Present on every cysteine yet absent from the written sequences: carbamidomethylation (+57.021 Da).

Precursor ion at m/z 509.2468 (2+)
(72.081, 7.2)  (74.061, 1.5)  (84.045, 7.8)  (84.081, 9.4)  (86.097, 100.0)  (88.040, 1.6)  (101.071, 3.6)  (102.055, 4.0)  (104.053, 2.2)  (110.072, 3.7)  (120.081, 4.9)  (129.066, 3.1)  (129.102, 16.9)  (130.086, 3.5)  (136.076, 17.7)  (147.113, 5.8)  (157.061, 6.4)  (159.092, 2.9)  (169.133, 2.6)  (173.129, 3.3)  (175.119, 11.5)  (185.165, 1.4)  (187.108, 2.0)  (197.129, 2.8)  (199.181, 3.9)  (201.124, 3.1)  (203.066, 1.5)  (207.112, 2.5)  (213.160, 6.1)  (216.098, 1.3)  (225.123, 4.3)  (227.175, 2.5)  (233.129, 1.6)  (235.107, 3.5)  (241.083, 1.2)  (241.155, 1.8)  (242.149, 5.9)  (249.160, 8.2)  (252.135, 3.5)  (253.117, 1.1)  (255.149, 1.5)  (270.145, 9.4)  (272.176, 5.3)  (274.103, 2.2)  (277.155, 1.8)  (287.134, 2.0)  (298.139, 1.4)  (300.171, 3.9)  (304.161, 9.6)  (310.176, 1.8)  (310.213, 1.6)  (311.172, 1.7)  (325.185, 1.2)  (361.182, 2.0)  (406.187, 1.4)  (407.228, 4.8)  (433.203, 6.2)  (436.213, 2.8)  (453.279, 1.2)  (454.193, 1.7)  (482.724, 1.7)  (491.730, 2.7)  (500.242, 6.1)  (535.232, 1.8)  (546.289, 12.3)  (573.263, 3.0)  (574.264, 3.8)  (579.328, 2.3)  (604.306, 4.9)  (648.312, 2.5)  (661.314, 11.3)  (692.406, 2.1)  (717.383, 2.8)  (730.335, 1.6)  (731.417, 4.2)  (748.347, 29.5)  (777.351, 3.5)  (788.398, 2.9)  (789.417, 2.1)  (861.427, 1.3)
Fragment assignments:
m/z 175.119: y1
m/z 304.161: y2
m/z 433.203: y3
m/z 546.289: y4
m/z 661.314: y5
m/z 748.347: y6
m/z 861.427: y7
m/z 157.061: b1
m/z 270.145: b2
m/z 287.134: y2-NH3
m/z 730.335: y6-H2O
m/z 252.135: b2-H2O
m/z 253.117: b2-NH3
m/z 454.193: b4-H2O
m/z 129.066: a1
m/z 242.149: a2
m/z 500.242: parent-H2O²⁺
m/z 173.129: LS-CO internal
m/z 201.124: LS internal
m/z 203.066: SD internal
m/z 84.045: immonium E-H2O
m/z 86.097: immonium L/I
m/z 88.040: immonium D
m/z 101.071: immonium Q
m/z 102.055: immonium E
Sequence: [Formyl]-QLSDIEER 85% / none of these 15%
Modified residues: formylation on the N-terminus | Chemical formula: C41H68N12O18 | Calculated mass: 1016.4775 Da | Matched intensity: 56% | Backbone bonds with an ion: 7 of 7 | Measured neutral mass: 1016.479 Da | Residues whose order the peaks leave open: none

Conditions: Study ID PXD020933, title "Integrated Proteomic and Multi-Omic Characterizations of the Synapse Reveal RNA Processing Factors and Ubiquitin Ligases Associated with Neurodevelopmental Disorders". The study's record names Homo sapiens and Mus musculus. Recorded for this sample: strain: hiPSC-derived induced neurons; material: induced neurons; time: 3 weeks; extract: postsynaptic density fraction. Cleavage enzyme: trypsin. Fragmentation: HCD; instrument: Q Exactive.